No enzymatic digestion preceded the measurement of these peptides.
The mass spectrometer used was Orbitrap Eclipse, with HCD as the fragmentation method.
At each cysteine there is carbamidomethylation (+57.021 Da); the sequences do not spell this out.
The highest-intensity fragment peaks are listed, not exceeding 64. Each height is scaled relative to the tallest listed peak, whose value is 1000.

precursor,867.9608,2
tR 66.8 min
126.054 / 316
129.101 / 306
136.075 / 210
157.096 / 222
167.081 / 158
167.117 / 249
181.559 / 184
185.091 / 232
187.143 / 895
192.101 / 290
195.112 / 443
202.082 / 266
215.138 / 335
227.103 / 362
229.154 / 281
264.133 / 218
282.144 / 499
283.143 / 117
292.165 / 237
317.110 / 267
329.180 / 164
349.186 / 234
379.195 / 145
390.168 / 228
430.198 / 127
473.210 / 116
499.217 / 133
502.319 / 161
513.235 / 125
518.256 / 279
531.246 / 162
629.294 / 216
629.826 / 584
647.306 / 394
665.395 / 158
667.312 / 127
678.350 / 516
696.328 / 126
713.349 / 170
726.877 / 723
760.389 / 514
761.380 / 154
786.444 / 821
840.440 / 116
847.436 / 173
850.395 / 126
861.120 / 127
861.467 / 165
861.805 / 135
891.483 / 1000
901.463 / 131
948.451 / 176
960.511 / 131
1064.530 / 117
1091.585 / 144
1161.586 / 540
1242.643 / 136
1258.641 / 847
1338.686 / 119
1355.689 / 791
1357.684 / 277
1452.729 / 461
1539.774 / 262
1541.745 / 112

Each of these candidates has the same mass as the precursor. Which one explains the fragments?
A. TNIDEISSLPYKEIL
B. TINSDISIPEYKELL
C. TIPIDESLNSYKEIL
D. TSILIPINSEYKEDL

Answer: B
Counting the matched b and y ions gives 3 for A, 7 for B, 3 for C and 1 for D.

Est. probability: 99%
Identified fragments: 891.48 is y7; 187.14 is a2; 215.14 is b2; 136.08 is Y immonium; 713.35 is b7-H2O; 329.18 is b3; 531.25 is b5; 502.32 is y4; 665.40 is y5; 1091.59 is y9; 513.24 is b5-H2O